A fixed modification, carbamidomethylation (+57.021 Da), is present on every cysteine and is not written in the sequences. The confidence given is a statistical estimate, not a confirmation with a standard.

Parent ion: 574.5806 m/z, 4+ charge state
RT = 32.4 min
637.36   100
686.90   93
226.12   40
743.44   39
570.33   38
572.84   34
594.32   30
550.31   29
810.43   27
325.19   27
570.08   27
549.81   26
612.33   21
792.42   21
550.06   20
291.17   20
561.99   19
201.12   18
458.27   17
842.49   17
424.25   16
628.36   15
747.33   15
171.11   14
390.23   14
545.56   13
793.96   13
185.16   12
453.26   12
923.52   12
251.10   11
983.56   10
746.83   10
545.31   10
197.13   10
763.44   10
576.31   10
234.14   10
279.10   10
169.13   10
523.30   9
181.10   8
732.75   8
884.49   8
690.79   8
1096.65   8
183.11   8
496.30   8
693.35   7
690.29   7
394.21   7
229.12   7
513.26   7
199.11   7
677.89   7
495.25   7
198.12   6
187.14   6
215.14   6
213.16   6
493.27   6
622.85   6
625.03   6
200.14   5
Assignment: VPQVSTPTLVEVSRNLGKVGSK - 99%
Modified residues: none
Elemental formula: C100H175N29O32
Calculated mass: 2294.2958 Da
Error: -1.1 ppm
Explained intensity: 82%
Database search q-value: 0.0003
Neutral mass: 2294.293 Da
Fragment assignments:
mz,ion
637.36,y_12 2+
686.90,y_13 2+
226.12,int. PQ
743.44,y_14 2+
570.33,precursor-NH3 4+
572.84,y_11 2+
594.32,b_6-H2O
550.31,y_21 4+ 13C2
810.43,b_8
325.19,b_3
570.08,precursor-H2O 4+
549.81,y_21 4+
612.33,b_6
792.42,b_8-H2O
550.06,y_21 4+ 13C
291.17,y_3
561.99,y_16 3+
201.12,int. VE-CO
458.27,y_13 3+
842.49,y_16 2+
424.25,b_4
628.36,y_12-H2O 2+
171.11,int. LG
390.23,y_4
793.96,y_15 2+
185.16,int. LV-CO
923.52,b_9
197.13,b_2
234.14,y_2
169.13,a_2
523.30,y_10 2+
181.10,int. TP-H2O
732.75,y_21 3+
884.49,y_17-NH3 2+
229.12,int. VE
513.26,int. PQVST
199.11,int. TP
677.89,y_13-H2O 2+
198.12,int. PQ-CO
187.14,int. TL-CO
215.14,int. TL
213.16,int. LV
493.27,b_5-H2O

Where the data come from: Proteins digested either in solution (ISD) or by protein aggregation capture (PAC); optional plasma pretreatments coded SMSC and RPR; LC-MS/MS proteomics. Conditions of this sample: material: plasma. enzyme=trypsin. Method used for fragmentation: HCD.